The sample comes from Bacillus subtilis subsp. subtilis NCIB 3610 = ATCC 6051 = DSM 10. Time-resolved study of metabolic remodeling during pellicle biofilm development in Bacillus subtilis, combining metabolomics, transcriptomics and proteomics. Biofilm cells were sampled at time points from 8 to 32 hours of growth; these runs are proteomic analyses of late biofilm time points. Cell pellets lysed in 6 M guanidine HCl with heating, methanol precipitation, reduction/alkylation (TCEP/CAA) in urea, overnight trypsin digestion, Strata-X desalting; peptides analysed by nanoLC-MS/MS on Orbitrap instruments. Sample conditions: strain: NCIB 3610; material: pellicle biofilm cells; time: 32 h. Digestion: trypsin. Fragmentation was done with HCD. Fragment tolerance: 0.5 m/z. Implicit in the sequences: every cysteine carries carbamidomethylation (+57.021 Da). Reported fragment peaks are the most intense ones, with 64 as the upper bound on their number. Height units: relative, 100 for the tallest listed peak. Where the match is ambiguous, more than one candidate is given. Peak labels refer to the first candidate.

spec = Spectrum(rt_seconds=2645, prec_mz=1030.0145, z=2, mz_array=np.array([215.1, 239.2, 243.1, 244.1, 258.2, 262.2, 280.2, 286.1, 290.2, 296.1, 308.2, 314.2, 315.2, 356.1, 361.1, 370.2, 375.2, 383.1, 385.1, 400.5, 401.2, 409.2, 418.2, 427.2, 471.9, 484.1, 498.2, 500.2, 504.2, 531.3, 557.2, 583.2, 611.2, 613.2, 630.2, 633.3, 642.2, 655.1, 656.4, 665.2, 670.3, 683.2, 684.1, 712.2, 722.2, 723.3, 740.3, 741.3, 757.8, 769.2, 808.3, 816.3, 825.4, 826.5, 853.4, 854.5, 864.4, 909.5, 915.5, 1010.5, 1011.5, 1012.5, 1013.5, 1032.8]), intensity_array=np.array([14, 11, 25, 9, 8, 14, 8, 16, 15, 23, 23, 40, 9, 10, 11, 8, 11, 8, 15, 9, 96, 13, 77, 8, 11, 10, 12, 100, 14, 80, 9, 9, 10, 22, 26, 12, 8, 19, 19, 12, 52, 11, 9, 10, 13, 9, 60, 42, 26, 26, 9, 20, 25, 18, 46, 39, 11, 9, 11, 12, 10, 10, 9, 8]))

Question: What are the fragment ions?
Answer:
mz,ion
215.1,a2+
243.1,b2+
286.1,a3+
296.1,b3-H2O+
314.2,b3+
375.2,y3+
427.2,b4-H2O+
504.2,y4+
633.3,y5+
665.2,b6-H2O+
683.2,b6+
712.2,a7+
722.2,b7-H2O+
740.3,b7+
825.4,a8+
853.4,b8+
1010.5,y8+

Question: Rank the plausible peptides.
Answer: LEAMTHGIPVFTEEETVR
Estimated confidence: firm, 99%
Alternatives: n/a